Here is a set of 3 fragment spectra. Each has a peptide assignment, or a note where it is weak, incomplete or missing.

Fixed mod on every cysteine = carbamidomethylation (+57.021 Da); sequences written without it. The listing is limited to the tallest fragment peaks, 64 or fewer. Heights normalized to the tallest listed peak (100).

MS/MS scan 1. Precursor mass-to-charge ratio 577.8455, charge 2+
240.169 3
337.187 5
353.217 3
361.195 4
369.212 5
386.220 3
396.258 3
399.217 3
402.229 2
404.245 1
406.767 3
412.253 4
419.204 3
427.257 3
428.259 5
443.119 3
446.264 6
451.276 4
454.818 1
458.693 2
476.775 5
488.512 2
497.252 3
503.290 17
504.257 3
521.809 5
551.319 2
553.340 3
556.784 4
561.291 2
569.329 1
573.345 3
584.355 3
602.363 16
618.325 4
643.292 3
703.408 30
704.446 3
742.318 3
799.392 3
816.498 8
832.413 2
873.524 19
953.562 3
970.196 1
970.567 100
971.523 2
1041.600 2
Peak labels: 503.290 is y5, 602.363 is y6, 703.408 is y7, 816.498 is y8, 873.524 is y9, 970.567 is y10, 1041.600 is y11, 553.340 is b6, 584.355 is y6-18, 428.259 is y9-18(2+), 476.775 is y10-18(2+), 569.329 is parent-17(2+), 369.212 is PGLT internal
ID: IAPGLTVTGGLR
Est. probability: 0.99
Modifications: none; Error: -4.7 ppm; Peptide ends: one end was not made by the enzyme; Residues whose order the peaks leave open: T8-R12

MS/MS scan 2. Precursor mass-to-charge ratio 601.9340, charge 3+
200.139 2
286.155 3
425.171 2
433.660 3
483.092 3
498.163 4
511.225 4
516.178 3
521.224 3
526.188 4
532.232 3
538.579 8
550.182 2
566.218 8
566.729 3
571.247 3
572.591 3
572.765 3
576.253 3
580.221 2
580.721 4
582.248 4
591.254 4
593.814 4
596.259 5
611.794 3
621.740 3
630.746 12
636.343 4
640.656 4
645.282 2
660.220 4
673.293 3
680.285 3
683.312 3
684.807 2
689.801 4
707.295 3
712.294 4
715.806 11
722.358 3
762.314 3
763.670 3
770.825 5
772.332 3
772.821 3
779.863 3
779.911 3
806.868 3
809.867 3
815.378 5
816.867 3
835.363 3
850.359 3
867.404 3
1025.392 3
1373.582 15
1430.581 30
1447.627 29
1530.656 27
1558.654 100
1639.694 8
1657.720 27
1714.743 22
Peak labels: 660.220 is b5, 580.221 is b10(2+), 630.746 is b11(2+), 1373.582 is b12, 1430.581 is b13, 715.806 is b13(2+), 1558.654 is b14, 1657.720 is b15, 1714.743 is b16, 621.740 is b11-18(2+), 770.825 is b14-18(2+), 1639.694 is b15-18, 1530.656 is a14, 596.259 is parent-17(3+)
ID: YEDHDAYGAHTLGQVGA
Est. probability: 0.80

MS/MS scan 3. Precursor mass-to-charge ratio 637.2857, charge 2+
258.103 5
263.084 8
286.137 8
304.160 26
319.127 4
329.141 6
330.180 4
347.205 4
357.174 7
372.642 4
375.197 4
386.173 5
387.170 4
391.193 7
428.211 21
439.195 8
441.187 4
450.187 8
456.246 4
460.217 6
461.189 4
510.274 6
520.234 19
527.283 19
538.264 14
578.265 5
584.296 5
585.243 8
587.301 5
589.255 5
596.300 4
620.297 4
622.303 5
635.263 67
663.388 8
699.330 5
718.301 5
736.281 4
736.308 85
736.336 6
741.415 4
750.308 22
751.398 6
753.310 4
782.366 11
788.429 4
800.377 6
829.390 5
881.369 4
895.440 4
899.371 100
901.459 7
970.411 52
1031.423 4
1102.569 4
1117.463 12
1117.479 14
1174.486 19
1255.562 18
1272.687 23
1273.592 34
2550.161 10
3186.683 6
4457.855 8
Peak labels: 520.234 is y4, 635.263 is y5, 736.308 is y6, 899.371 is y7, 450.187 is y7(2+), 1117.479 is y9, 1174.486 is y10, 304.160 is b3, 375.197 is b4, 538.264 is b5, 970.411 is b9, 718.301 is y6-18, 881.369 is y7-18, 441.187 is y7-18(2+), 736.336 is b7-18, 347.205 is a4, 439.195 is GFAY internal
ID: VGFAYTDTDRE
Est. probability: 0.99
Modifications: none; Error: -4.2 ppm; Peptide ends: one end was not made by the enzyme; Residues whose order the peaks leave open: T8-D9, R10-E11

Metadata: Sampled organism(s): Caulobacter vibrioides NA1000. Periplasmic/OM extraction with Zwittergent, FASP digestion with trypsin or trypsin/Glu-C, nanoElute C18 column, timsTOF Pro PASEF, Mascot search. Proteolysis was carried out with trypsin. Which instrument? timsTOF Pro.